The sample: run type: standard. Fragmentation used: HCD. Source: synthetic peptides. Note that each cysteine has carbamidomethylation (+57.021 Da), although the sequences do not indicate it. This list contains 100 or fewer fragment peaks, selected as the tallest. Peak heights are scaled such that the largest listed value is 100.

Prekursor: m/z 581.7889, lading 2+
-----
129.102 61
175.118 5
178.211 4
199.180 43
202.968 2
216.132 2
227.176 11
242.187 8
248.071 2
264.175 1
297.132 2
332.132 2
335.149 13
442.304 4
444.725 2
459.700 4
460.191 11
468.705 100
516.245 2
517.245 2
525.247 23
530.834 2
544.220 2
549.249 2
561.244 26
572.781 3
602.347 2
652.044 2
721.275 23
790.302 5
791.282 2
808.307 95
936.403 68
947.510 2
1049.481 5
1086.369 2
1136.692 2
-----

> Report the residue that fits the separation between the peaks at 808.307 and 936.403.
Gap 128.096: lysine (K), residue mass 128.095.

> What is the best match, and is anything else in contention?
IIKSCPECR
Certainty: 99%

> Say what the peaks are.
175.118	y(1)
199.180	a(2)
216.132	internal KS
227.176	b(2)
242.187	internal IK
248.071	internal SC
335.149	y(2)
442.304	b(4)
459.700	y(7)-H2O²⁺
460.191	y(7)-NH3²⁺
468.705	y(7)²⁺
516.245	y(8)-H2O²⁺
525.247	y(8)²⁺
544.220	y(4)-NH3
561.244	y(4)
572.781	prec-H2O²⁺
721.275	y(5)
790.302	y(6)-H2O
791.282	y(6)-NH3
808.307	y(6)
936.403	y(7)
1049.481	y(8)

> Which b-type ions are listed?
b2 and b4.